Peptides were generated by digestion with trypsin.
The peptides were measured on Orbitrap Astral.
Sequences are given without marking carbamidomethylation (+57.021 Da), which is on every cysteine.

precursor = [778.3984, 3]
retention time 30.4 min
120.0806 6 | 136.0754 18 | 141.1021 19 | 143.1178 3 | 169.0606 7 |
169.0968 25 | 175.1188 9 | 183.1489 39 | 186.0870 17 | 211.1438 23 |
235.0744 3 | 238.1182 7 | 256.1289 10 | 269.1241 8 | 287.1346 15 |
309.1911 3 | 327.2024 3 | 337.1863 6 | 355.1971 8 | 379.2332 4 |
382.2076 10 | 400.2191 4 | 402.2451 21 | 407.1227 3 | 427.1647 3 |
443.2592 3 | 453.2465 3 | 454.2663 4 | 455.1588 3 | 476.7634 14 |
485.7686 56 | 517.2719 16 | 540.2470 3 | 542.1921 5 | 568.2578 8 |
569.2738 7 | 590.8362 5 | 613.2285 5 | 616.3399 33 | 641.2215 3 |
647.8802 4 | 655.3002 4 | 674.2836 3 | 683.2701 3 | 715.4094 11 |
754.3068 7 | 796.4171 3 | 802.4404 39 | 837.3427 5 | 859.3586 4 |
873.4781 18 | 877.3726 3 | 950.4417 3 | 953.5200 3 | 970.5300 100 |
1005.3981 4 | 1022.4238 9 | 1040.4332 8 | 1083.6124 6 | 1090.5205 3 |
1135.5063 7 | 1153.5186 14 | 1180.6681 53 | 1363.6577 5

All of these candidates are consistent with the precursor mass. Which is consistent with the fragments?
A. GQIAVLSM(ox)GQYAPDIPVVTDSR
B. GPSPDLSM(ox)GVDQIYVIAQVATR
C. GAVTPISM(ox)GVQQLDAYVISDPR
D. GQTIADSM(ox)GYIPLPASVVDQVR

Option D. Ion types: b and y; matched: 2 for A, 1 for B, 1 for C and 19 for D.

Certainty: 99%
Peaks accounted for: 136.0754 [imm. Y], 141.1021 [int PA-CO], 169.0606 [b2-NH3], 169.0968 [int PA], 175.1188 [y1], 183.1489 [int IP-CO], 186.0870 [b2], 211.1438 [int IP], 235.0744 [int SM(ox)], 238.1182 [int PAS-H2O], 256.1289 [int PAS], 269.1241 [b3-H2O], 287.1346 [b3], 355.1971 [int PASV], 379.2332 [int PLPA], 382.2076 [b4-H2O], 400.2191 [b4], 402.2451 [y3], 407.1227 [int DSM(ox)G], 453.2465 [b5-H2O], 454.2663 [int PASVV], 455.1588 [int SM(ox)GY], 476.7634 [y9-H2O^2], 485.7686 [y9^2], 517.2719 [y4], 590.8362 [y11^2], 616.3399 [y5], 655.3002 [b7-H2O], 715.4094 [y6], 802.4404 [y7], 859.3586 [b9-H2O], 873.4781 [y8], 877.3726 [b9], 970.5300 [y9], 1022.4238 [b10-H2O], 1040.4332 [b10], 1083.6124 [y10], 1135.5063 [b11-H2O], 1153.5186 [b11], 1180.6681 [y11], 1363.6577 [b13]